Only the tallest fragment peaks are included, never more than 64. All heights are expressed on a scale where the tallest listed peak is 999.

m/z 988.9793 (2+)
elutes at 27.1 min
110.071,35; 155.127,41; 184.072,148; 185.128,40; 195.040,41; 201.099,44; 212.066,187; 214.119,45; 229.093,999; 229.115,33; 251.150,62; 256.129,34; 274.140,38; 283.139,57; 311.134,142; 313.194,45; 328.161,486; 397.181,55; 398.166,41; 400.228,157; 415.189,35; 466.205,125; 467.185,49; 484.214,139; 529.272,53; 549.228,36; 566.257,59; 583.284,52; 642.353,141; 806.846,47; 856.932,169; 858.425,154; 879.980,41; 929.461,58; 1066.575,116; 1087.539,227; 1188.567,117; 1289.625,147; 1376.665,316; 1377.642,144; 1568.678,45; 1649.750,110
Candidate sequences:
* NNVSSVSTTGTATDLESSAK[Label:13C(6)15N(2)] (99%)
Modified residues: a heavy SILAC label on K20
Elemental formula: C72[13C]6H133N21[15N]2O36
Theoretical neutral mass: 1975.9426 Da
Mass error: +0.8 ppm
Intensity explained: 74%
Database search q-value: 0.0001
Organism: Homo sapiens
Observed mass: 1975.944 Da
Order taken from the database: S5-V6, G10-T11, T13-D14, S18-A19
Labelled peaks:
110.071,35 = ?; 155.127,41 = y_1; 184.072,148 = ?; 185.128,40 = ?; 195.040,41 = ?; 201.099,44 = a_2; 212.066,187 = b_2-NH3; 214.119,45 = int(NV); 229.093,999 = b_2; 229.115,33 = int(DL); 251.150,62 = ?; 256.129,34 = int(VSS-H2O); 274.140,38 = int(VSS); 283.139,57 = ?; 311.134,142 = b_3-NH3; 313.194,45 = y_3; 328.161,486 = b_3; 397.181,55 = b_4-H2O; 398.166,41 = b_4-NH3; 400.228,157 = y_4; 415.189,35 = b_4; 466.205,125 = ?; 467.185,49 = ?; 484.214,139 = b_5-H2O; 529.272,53 = y_5; 549.228,36 = ?; 566.257,59 = ?; 583.284,52 = b_6-H2O; 642.353,141 = y_6; 806.846,47 = ?; 856.932,169 = ?; 858.425,154 = y_8; 879.980,41 = ?; 929.461,58 = y_9; 1066.575,116 = ?; 1087.539,227 = y_11; 1188.567,117 = y_12; 1289.625,147 = y_13; 1376.665,316 = y_14; 1377.642,144 = ?; 1568.678,45 = ?; 1649.750,110 = ?

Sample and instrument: The sample was taken from Homo sapiens. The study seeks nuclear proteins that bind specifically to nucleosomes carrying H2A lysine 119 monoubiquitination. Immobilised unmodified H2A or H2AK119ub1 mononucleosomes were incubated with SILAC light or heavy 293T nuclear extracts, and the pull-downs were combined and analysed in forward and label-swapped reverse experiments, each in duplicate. Conditions of this sample: strain: HEK293T; material: nuclear extract pull-down; extract: mononucleosome pull-down, in-gel digest; bait: H2AK119ub1 mononucleosome and unmodified H2A mononucleosome mixed. The digesting enzyme was trypsin. Acquired on Q Exactive with HCD.